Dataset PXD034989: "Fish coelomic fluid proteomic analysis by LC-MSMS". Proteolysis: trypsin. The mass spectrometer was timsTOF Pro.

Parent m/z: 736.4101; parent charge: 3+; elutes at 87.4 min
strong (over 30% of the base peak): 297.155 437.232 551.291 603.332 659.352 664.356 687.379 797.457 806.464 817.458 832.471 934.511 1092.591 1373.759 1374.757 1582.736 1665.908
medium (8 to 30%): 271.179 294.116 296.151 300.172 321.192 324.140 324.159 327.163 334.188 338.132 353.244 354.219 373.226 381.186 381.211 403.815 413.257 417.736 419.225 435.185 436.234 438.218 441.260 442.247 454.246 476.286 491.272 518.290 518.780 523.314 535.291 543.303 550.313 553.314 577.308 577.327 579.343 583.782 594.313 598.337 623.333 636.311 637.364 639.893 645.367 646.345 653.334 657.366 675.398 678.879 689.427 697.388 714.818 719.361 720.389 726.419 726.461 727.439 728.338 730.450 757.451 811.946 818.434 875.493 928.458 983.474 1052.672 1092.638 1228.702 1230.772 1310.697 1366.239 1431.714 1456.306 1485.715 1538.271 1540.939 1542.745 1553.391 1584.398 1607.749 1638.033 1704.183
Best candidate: HWILNAVPAIGTHAALTFFK (99%)
PTMs: none | Elemental formula: C107H159N27O24 | Bonds covered: 12 of 19 | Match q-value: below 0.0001
Peak annotations:
* 296.151 = a2
* 324.140 = b2
* 381.186 = int. THAA
* 413.257 = int. WIL
* 417.736 = b7 2+
* 419.225 = b3-H2O
* 437.232 = b3
* 518.290 = y9 2+
* 550.313 = b4
* 577.308 = int. PAIGTH
* 603.332 = y11 2+
* 637.364 = b12 2+
* 646.345 = b5-H2O
* 664.356 = b5
* 678.879 = y13-NH3 2+
* 687.379 = y13 2+
* 726.419 = y6
* 797.457 = y7
* 934.511 = y8
* 1092.591 = y10
* 1373.759 = y13
* 1374.757 = y13 isotope
* 1665.908 = b16